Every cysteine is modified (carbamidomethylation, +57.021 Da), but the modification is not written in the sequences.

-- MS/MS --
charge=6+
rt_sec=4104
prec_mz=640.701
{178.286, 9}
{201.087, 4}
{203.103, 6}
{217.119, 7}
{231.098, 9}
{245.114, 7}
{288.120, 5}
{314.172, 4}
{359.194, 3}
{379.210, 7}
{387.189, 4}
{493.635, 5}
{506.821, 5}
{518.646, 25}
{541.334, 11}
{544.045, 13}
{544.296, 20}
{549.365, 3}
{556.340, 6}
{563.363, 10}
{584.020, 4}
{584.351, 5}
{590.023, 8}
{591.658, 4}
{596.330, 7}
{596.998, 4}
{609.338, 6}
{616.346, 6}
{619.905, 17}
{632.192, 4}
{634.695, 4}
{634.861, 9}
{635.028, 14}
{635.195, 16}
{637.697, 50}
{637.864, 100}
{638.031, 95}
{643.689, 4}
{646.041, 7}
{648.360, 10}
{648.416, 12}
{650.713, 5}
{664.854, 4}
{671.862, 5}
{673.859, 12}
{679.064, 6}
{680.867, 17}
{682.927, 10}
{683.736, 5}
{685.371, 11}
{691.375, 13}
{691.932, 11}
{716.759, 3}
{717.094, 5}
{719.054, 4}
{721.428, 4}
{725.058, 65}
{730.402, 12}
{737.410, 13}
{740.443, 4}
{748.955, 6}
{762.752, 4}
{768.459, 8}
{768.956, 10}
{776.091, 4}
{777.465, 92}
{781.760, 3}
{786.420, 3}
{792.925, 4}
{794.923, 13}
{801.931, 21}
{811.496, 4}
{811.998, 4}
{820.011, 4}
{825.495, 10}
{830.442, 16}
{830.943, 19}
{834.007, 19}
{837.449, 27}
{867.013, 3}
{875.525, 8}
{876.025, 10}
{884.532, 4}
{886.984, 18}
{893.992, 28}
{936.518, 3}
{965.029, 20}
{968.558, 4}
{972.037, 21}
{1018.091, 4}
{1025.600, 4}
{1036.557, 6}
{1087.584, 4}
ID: GLAHPLKPVVLLGSNGLTE(+14.02)GVLAEIEQALEHHELIK, probability 35% or GLAHPLKPVVLLGSNGLTEGVLAEIEQALE(+14.02)HHELIK, probability 15% or GLAHPLKPVVLLGSNGLTEGVLAEIEQALEHHE(+14.02)LIK, probability 15% or GLAHPLKPVVLLGSNGLTEGVLAEIE(+14.02)QALEHHELIK, probability 10% or other, probability 25%
These differ only in where the modification sits.
Precursor neutral mass: 3838.162 Da
Fragment annotation (best match): [(201.087, "internal-E(+14.02)G"), (217.119, "internal-TE(+14.02)-CO"), (245.114, "internal-TE(+14.02)"), (314.172, "internal-LAE"), (379.210, "b4"), (506.821, "b10++"), (518.646, "b16+++"), (556.340, "b17+++"), (563.363, "b11++"), (590.023, "b18+++"), (591.658, "y15+++"), (609.338, "y10++"), (619.905, "b12++"), (637.864, "precursor-NH3^6"), (638.031, "precursor-NH3^6 13C"), (643.689, "y17+++"), (648.416, "b13++"), (664.854, "y11-H2O++"), (673.859, "y11++"), (682.927, "b14-H2O++"), (691.375, "y18+++"), (691.932, "b14++"), (725.058, "y19+++"), (730.402, "y12++"), (740.443, "b15-NH3++"), (748.955, "b15++"), (762.752, "y20+++"), (768.459, "b16-H2O++"), (768.956, "b16-NH3++"), (777.465, "b16++"), (781.760, "y21+++"), (794.923, "y13++"), (825.495, "b17-NH3++"), (830.442, "y14++"), (830.943, "y14++ 13C"), (834.007, "b17++"), (875.525, "b18-H2O++"), (876.025, "b18-NH3++"), (884.532, "b18++"), (886.984, "y15++"), (936.518, "y16++"), (965.029, "y17++"), (1025.600, "b21-NH3++"), (1036.557, "y18++")]

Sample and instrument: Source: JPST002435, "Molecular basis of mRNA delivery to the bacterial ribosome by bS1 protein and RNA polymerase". The biological source of the sample is Escherichia coli. Recorded for this sample: fraction: peptide SEC fraction 5. The protein sample was treated with trypsin for digestion. For these measurements the instrument was Orbitrap Fusion Lumos and fragmentation was done by HCD.